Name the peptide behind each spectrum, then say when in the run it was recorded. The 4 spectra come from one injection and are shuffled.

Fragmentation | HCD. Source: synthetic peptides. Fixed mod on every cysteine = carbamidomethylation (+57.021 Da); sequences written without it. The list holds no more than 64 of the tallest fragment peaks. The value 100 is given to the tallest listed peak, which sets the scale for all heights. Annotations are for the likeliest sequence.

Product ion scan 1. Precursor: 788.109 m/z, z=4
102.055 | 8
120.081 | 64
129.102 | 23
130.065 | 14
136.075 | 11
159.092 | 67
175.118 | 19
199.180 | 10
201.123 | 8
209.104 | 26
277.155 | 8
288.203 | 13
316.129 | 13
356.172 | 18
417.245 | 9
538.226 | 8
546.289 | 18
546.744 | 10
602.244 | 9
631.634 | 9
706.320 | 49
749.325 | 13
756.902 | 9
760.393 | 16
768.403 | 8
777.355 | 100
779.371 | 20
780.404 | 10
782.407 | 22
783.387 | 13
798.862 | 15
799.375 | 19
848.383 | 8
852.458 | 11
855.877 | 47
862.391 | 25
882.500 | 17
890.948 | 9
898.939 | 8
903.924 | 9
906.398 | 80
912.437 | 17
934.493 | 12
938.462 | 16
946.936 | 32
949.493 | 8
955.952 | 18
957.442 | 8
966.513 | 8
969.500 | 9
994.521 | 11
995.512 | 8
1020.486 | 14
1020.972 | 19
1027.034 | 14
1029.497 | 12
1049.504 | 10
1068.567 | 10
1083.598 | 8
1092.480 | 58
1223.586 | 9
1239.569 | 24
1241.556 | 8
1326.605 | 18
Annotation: 175.118 -> y1; 288.203 -> y2; 417.245 -> y3; 546.289 -> y4; 706.320 -> y5; 777.355 -> y6; 906.398 -> y7; 1092.480 -> y8; 546.744 -> y8^2; 209.104 -> b2; 356.172 -> b3; 602.244 -> b5; 862.391 -> b7; 798.862 -> b14^2; 855.877 -> b15^2; 955.952 -> b17^2; 538.226 -> y8-NH3^2; 1029.497 -> b9-H2O; 946.936 -> b17-H2O^2; 1020.972 -> b18-NH3^2; 201.123 -> internal-LS; 316.129 -> internal-WE; 102.055 -> Imm-E; 120.081 -> Imm-F; 159.092 -> Imm-W
Rank 1: AHFMDFLGKEFSGENLSFWEACEELR, 0.99
Retention time: 54.3 min

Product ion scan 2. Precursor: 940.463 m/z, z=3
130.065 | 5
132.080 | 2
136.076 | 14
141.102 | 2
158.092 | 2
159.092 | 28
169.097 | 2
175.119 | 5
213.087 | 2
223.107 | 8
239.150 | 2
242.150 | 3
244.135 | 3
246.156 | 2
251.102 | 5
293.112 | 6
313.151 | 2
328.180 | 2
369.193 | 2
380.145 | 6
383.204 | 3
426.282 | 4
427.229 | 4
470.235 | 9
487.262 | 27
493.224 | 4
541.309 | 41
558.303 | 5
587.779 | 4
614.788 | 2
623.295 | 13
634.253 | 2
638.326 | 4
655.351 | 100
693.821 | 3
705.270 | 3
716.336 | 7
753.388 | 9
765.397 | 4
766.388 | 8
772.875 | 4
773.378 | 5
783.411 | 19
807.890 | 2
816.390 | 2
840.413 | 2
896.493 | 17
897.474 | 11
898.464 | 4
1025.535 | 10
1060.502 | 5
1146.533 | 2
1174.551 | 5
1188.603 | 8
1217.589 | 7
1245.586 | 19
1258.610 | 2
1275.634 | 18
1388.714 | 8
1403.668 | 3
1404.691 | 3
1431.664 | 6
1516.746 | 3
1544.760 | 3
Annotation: 175.119 -> y1; 246.156 -> y2; 487.262 -> y5; 244.135 -> y5^2; 558.303 -> y6; 655.351 -> y7; 328.180 -> y7^2; 783.411 -> y8; 896.493 -> y9; 1025.535 -> y10; 1188.603 -> y11; 1275.634 -> y12; 638.326 -> y12^2; 1388.714 -> y13; 426.282 -> b4; 541.309 -> b5; 753.388 -> b7; 840.413 -> b8; 1060.502 -> b10; 1174.551 -> b11; 587.779 -> b11^2; 1245.586 -> b12; 623.295 -> b12^2; 1431.664 -> b13; 716.336 -> b13^2; 1544.760 -> b14; 772.875 -> b14^2; 816.390 -> b15^2; 158.092 -> y1-NH3; 470.235 -> y5-NH3; 765.397 -> y8-H2O; 766.388 -> y8-NH3; 383.204 -> y8-H2O^2; 1258.610 -> y12-NH3; 239.150 -> b2-NH3; 614.788 -> b12-NH3^2; 1217.589 -> a12; 1403.668 -> a13; 1516.746 -> a14; 141.102 -> internal-PA-CO; 169.097 -> internal-PA; 213.087 -> internal-DP; 223.107 -> internal-SY-CO; 242.150 -> internal-LQ; 251.102 -> internal-SY; 293.112 -> internal-YE; 313.151 -> internal-APGS; 380.145 -> internal-SYE; 136.076 -> Imm-Y; 159.092 -> Imm-W; 773.378 -> b14^2 M+1
Rank 1: VRAVDPDSGYNAWLSYELQPAPGSAR, 0.99
Retention time: 43.5 min

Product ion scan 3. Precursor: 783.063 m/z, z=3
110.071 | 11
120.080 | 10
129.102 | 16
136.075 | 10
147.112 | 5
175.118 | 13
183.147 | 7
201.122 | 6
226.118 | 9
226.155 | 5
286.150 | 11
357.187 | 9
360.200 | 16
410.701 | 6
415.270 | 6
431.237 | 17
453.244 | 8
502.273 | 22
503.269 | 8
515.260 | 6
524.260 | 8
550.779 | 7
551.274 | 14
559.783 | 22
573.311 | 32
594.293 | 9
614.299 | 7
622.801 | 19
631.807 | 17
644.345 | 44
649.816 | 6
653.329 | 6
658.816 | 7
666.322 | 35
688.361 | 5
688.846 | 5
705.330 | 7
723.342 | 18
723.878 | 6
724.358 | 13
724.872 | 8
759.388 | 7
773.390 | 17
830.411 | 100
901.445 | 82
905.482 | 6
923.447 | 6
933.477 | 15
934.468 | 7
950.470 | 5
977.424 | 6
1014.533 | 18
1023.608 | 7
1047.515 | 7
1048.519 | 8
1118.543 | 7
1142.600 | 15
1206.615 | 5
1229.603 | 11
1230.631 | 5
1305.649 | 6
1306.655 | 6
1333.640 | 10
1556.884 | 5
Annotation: 175.118 -> y1; 360.200 -> y4; 431.237 -> y5; 502.273 -> y6; 573.311 -> y7; 644.345 -> y8; 773.390 -> y9; 830.411 -> y10; 901.445 -> y11; 1014.533 -> y12; 1142.600 -> y14; 1229.603 -> y15; 286.150 -> b2; 357.187 -> b3; 666.322 -> b6; 723.342 -> b7; 410.701 -> b8^2; 933.477 -> b9; 1047.515 -> b10; 524.260 -> b10^2; 1118.543 -> b11; 559.783 -> b11^2; 631.807 -> b13^2; 1333.640 -> b14; 723.878 -> b15^2; 759.388 -> b16^2; 923.447 -> b20^2; 705.330 -> b7-H2O; 515.260 -> b10-H2O^2; 550.779 -> b11-H2O^2; 551.274 -> b11-NH3^2; 594.293 -> b12-H2O^2; 622.801 -> b13-H2O^2; 658.816 -> b14-NH3^2; 950.470 -> b21-NH3^2; 905.482 -> a9; 1305.649 -> a14; 1048.519 -> b10 M+1; 1306.655 -> a14 M+1
Rank 1: ERAPPDGPLNASGALAGEAAAAGGAR, 0.99
Retention time: 35.1 min

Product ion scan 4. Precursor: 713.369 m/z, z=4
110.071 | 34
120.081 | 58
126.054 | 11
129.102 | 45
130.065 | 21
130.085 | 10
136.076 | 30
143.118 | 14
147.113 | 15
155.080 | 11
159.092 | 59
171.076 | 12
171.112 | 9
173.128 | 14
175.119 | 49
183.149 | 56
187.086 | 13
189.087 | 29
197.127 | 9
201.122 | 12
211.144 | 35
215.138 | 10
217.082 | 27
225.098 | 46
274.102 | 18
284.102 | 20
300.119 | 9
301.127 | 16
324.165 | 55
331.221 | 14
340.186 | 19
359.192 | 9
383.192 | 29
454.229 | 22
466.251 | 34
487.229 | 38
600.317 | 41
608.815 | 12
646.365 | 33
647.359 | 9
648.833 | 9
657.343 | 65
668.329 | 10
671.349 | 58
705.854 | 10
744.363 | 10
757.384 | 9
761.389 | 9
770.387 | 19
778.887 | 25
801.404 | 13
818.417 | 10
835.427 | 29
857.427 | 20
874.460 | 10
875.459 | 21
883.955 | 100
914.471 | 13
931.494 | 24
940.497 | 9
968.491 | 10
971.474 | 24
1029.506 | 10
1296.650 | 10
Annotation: 175.119 -> y1; 331.221 -> y2; 646.365 -> y5; 761.389 -> y6; 818.417 -> y7; 931.494 -> y8; 466.251 -> y8^2; 608.815 -> y11^2; 657.343 -> y12^2; 778.887 -> y14^2; 835.427 -> y15^2; 883.955 -> y16^2; 940.497 -> y17^2; 225.098 -> b2; 324.165 -> b3; 487.229 -> b4; 600.317 -> b5; 671.349 -> b6; 857.427 -> b7; 971.474 -> b8; 744.363 -> y6-NH3; 914.471 -> y8-NH3; 1029.506 -> y9-NH3; 1296.650 -> y12-NH3; 648.833 -> y12-NH3^2; 705.854 -> y13-NH3^2; 143.118 -> internal-GI-CO; 155.080 -> internal-PG; 171.112 -> internal-GI; 183.149 -> internal-LP-CO; 189.087 -> internal-SE-CO; 211.144 -> internal-LP; 217.082 -> internal-SE; 301.127 -> internal-WN; 340.186 -> internal-PLE; 383.192 -> internal-PGID; 454.229 -> internal-PLEN; 110.071 -> Imm-H; 136.076 -> Imm-Y; 159.092 -> Imm-W
Rank 1: SHVYIAWNLPLENPGIDIGDVSERR, 0.99
Retention time: 48.6 min